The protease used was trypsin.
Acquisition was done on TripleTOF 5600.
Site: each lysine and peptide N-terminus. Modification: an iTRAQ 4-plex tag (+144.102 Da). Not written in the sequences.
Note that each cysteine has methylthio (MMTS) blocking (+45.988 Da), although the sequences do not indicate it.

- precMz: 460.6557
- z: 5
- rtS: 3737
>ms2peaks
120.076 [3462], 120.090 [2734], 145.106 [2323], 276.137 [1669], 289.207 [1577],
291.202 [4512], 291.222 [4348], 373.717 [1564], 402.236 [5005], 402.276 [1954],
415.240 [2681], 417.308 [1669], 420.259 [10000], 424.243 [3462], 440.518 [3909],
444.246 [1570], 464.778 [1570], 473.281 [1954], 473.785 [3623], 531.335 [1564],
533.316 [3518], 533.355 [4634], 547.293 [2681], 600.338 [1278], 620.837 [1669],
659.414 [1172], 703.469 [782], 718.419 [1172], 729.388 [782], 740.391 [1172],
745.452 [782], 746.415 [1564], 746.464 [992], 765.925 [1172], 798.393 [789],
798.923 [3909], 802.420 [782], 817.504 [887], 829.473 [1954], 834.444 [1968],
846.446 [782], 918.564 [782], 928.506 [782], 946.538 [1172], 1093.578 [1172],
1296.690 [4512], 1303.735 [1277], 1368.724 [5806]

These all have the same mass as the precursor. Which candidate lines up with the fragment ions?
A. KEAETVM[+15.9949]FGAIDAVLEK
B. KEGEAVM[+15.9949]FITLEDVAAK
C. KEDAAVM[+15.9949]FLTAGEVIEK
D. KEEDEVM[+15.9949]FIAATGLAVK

A. The b and y ion matches total 13 for A, 2 for B, 4 for C and 1 for D.

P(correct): 99%
Ions assigned:
276.137: int. FGA
373.717: b4 2+
415.240: b5-H2O 2+
417.308: b1
420.259: y2
424.243: b5 2+
464.778: b6-H2O 2+
473.785: b6 2+
547.293: b7 2+
620.837: b8 2+
729.388: b4-NH3
746.415: b4
798.923: b12 2+
829.473: b5-H2O
834.444: b13 2+
946.538: b6
1093.578: b7
1368.724: b10